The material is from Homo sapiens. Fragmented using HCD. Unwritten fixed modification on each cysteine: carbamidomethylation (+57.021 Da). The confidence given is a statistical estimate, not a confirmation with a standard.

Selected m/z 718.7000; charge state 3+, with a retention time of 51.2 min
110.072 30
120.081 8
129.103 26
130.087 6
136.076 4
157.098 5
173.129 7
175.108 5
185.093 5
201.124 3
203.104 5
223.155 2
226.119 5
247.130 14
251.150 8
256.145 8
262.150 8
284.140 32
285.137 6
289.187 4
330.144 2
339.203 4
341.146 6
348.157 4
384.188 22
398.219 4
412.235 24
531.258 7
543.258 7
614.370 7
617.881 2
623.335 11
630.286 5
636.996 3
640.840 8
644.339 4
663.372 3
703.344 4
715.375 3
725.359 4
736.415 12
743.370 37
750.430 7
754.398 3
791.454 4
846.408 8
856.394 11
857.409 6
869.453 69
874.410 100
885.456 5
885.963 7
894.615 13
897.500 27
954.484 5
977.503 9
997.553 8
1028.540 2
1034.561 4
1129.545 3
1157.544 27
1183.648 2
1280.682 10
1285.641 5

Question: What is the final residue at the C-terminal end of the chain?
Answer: It is aspartate (D).

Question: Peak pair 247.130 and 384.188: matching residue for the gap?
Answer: Peak-to-peak difference 137.058; matches histidine (H), residue mass 137.059.

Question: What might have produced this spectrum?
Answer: {"ERQESLMPWKPQLFHLD": 0.99}

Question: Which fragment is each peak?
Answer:
| m/z | ion |
|---|---|
| 110.072 | imm. H |
| 120.081 | imm. F |
| 173.129 | int SL-CO |
| 201.124 | int SL |
| 223.155 | int HL-CO |
| 226.119 | int PQ |
| 247.130 | y2 |
| 251.150 | int HL |
| 256.145 | int PW-CO |
| 284.140 | int PW |
| 285.137 | int FH |
| 339.203 | int PQL |
| 384.188 | y3 |
| 398.219 | int LFH |
| 412.235 | int PWK |
| 531.258 | y4 |
| 543.258 | b4 |
| 623.335 | int PQLFH |
| 630.286 | b5 |
| 640.840 | y10++ |
| 644.339 | y5 |
| 715.375 | a6 |
| 725.359 | b6-H2O |
| 736.415 | int PQLFHL |
| 743.370 | b6 |
| 750.430 | int PWKPQL |
| 754.398 | y6-H2O |
| 856.394 | b7-H2O |
| 869.453 | y7 |
| 874.410 | b7 |
| 885.963 | b14++ |
| 954.484 | b15++ |
| 997.553 | y8 |
| 1129.545 | a9 |
| 1157.544 | b9 |
| 1280.682 | y10 |
| 1285.641 | b10 |